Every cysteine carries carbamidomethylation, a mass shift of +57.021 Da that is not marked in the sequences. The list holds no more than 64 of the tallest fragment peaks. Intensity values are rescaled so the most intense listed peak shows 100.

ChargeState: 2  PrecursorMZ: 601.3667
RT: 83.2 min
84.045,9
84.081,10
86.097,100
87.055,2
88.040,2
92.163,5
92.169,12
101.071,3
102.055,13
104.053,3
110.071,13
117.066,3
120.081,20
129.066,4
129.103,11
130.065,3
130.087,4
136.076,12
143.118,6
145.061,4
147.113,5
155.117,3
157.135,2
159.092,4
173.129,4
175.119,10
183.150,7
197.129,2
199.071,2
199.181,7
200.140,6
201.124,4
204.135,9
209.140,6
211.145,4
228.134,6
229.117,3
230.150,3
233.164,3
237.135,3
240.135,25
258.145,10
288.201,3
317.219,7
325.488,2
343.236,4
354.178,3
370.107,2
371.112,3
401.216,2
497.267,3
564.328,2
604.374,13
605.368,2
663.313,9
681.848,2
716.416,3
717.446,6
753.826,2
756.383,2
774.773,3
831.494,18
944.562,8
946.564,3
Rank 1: GSIINISSIIGK - secure
PTMs: none
Formula: C53H96N14O17
Calculated mass: 1200.7078 Da
Share of listed intensity explained: 50%
Species: Mus musculus
Observed mass: 1200.719 Da
Stretches of unproven order: G1-S2, I6-I9
Matched peaks: y1 147.113; y2 204.135; y3 317.219; y7 717.446; y8 831.494; b2 145.061; b3 258.145; y1-H2O 129.103; y1-NH3 130.087; b3-H2O 240.135; a2 117.066; a3 230.150; SI-CO internal 173.129; IN-CO internal 200.140; SI internal 201.124; IN internal 228.134; immonium K-NH3 84.081; immonium L/I 86.097; immonium N 87.055

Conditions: Organism of origin: Mus musculus. Conditions of this sample: material: brain tryptic digest; dose: 100 ng peptide injected. Protease for the digest: trypsin. Peptides were fragmented with HCD and the spectra were recorded on Q Exactive.